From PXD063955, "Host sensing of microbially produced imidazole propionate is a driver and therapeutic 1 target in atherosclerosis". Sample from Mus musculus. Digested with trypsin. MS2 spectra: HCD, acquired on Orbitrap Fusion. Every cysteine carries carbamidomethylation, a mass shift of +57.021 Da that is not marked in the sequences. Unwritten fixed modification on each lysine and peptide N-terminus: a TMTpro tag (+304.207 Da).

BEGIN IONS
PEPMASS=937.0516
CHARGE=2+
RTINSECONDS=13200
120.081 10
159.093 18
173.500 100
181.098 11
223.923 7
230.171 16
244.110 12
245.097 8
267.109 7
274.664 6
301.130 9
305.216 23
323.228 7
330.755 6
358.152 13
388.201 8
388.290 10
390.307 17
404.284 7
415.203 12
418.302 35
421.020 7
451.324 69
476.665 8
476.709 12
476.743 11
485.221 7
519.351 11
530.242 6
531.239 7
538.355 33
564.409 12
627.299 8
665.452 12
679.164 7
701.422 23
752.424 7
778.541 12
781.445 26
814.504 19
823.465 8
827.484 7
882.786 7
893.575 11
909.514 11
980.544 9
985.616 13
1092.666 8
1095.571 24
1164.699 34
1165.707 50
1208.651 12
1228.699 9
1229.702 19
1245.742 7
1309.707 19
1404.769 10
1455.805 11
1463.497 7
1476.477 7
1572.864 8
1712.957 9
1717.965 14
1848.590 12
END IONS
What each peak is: 451.324 = y1 +K, 564.409 = y2 +I, 665.452 = y3 +T, 778.541 = y4 +L, 893.575 = y5 +D, 1092.666 = y7 +QA, 1455.805 = y10 +TFD, 418.302 = b1 +I, 519.351 = b2 +T, 781.445 = b4 +FD, 909.514 = b5 +Q, 980.544 = b6 +A, 1095.571 = b7 +D, 1208.651 = b8 +L, 1309.707 = b9 +T, 1404.769 = b10-H2O, 390.307 = a1, 120.081 = immonium F, 305.216 = tag ion
Best hit: ITFDQADLTIK
Confidence in the match: almost certain
Could also be: -
Elemental formula: C73[13C]14H143N15[15N]4O25 | Matched intensity: 36% | Termini: one end was not made by the enzyme | Residues the ladder does not order: F3-D4